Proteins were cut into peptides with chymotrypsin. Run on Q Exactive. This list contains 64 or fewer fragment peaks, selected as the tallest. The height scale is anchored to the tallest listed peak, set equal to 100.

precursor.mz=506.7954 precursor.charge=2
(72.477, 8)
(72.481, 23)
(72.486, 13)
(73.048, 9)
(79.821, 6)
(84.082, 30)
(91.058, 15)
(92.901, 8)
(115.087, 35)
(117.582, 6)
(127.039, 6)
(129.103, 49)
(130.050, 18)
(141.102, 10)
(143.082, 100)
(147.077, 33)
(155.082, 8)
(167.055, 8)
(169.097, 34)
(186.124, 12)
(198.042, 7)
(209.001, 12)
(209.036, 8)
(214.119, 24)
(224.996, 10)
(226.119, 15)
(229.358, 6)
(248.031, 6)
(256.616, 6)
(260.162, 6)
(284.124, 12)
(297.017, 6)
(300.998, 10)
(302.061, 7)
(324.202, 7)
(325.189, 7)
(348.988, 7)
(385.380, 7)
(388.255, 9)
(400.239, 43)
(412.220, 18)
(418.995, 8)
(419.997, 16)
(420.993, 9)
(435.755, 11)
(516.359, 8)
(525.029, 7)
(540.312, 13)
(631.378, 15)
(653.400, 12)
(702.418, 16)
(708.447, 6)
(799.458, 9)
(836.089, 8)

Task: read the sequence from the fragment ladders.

Precursor at m/z 506.7954 and 2+, hence neutral mass 1011.576 Da.

y series, reading in from the C-terminus, initial value water plus a proton (19.018):
y1 147.077: +128.059 = Q
y2 260.162: +113.085 = L/I
y3 388.255: +128.093 = K
y4 516.359: +128.104 = K
y5 631.378: +115.019 = D
y6 702.418: +71.040 = A
y7 799.458: +97.040 = P
Beyond the last y ion, up to the whole peptide (MH+): 213.13 = tentatively G + R, or N + V, order unknown

The b series is read from the N-terminus and starts from a proton (1.007):
b2 143.082: +142.075 = maybe A + A
b3 214.119: +71.037 = A

Partial sequence: [142.075]APADKKLQ. L is written for L/I.

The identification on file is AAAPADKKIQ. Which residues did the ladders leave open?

AA weighs 142.074, for the gap of 142.075.
Calculated mass 1011.571 Da; observed 1011.576 Da.

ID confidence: very high
What each peak is: 84.082: immonium K-NH3; 115.087: a2; 130.050: y1-NH3; 141.102: AP-CO internal; 143.082: b2; 147.077: y1; 169.097: AP internal; 186.124: a3; 214.119: b3; 260.162: y2; 284.124: PAD internal; 388.255: y3; 400.239: y7^2; 412.220: PADK internal; 435.755: y8^2; 516.359: y4; 540.312: PADKK internal; 631.378: y5; 653.400: PADKKI internal; 702.418: y6; 799.458: y7